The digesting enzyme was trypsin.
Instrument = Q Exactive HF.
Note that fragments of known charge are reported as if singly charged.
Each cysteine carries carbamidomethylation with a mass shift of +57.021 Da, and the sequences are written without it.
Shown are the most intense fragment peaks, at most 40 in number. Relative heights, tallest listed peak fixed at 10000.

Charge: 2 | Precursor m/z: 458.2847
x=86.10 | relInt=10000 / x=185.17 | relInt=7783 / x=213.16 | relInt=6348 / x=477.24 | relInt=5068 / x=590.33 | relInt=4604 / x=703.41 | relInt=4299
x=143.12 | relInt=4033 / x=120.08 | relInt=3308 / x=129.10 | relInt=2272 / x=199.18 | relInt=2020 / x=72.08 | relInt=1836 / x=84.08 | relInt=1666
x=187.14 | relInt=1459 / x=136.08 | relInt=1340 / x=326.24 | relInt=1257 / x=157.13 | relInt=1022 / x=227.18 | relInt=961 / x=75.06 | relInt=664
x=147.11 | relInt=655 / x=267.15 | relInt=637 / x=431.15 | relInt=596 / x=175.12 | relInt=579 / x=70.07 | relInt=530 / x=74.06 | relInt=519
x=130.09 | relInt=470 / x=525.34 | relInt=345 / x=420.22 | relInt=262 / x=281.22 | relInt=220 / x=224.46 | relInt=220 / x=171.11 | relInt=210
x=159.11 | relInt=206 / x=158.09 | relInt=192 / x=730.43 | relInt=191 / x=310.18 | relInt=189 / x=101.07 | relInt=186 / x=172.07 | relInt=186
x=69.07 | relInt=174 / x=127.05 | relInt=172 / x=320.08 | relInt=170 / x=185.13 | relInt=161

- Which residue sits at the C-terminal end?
  R, arginine.

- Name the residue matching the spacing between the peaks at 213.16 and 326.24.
  Spacing 113.08 -> leucine or isoleucine (L/I), residue mass 113.08.

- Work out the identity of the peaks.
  [(175.12, "y1 +R"), (420.22, "y4 +STG"), (477.24, "y5 +G"), (590.33, "y6 +L"), (703.41, "y7 +I"), (213.16, "b2 +VI"), (326.24, "b3 +I"), (158.09, "y1-NH3"), (185.17, "a2"), (143.12, "internal LG-CO"), (171.11, "internal LG"), (199.18, "internal II-CO"), (227.18, "internal II"), (72.08, "immonium V"), (74.06, "immonium T"), (86.10, "immonium L/I")]

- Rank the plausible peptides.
  VIILGSTGR (secure, 99%)

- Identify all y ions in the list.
  y1, y4, y5, y6 and y7.

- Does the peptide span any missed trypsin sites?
  No missed cleavages.

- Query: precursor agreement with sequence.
  From the calculated m/z, 458.2847, an error of -0.1 ppm follows.